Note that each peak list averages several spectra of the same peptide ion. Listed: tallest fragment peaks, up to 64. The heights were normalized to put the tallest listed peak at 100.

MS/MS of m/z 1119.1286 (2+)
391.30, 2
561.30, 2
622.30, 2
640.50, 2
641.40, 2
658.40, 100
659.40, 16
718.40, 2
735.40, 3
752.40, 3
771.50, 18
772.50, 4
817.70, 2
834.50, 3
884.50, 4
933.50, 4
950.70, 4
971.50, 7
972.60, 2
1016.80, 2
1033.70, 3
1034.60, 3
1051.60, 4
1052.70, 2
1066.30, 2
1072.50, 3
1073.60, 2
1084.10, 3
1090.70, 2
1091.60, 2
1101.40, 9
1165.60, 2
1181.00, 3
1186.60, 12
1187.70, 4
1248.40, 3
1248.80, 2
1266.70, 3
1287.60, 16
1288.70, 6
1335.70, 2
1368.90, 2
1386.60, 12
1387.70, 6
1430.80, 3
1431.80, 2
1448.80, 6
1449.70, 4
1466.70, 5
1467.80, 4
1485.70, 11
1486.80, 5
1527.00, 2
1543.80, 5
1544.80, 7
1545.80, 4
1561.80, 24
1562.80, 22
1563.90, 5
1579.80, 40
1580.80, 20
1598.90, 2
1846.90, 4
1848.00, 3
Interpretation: SPLLNNIVVTGGTSLIPGLSER, 99%
Modifications: none
Elemental formula: C98H169N27O32
Calculated mass: 2236.2427 Da
Cleavages seen: 12 of 21
Taxon: Schizosaccharomyces pombe
Explained peaks: y(5) 561.30; b(6)-NH3 622.30; y(6) 658.40; y(6) M+1 659.40; b(7)-NH3 735.40; b(7) 752.40; y(7) 771.50; y(7) M+1 772.50; b(8)-NH3 834.50; y(8) 884.50; b(9)-NH3 933.50; b(9) 950.70; y(9) 971.50; y(9) M+1 972.60; b(10)-H2O 1033.70; b(10)-NH3 1034.60; b(10) 1051.60; b(10) M+1 1052.70; y(10) 1072.50; y(10) M+1 1073.60; b(11)-H2O 1090.70; b(12) 1165.60; y(12) 1186.60; y(12) M+1 1187.70; b(13) 1266.70; y(13) 1287.60; y(13) M+1 1288.70; b(14)-H2O 1335.70; y(14) 1386.60; y(14) M+1 1387.70; b(15)-H2O 1448.80; b(15) 1466.70; y(15) 1485.70; y(15) M+1 1486.80; b(16)-H2O 1561.80; b(16) 1579.80; b(16) M+1 1580.80; y(16) 1598.90; b(19) 1846.90; b(19) M+1 1848.00

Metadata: Species of origin: Schizosaccharomyces pombe. The technique used to fragment the peptides was CID. Fragment m/z values are accurate only to about 0.5.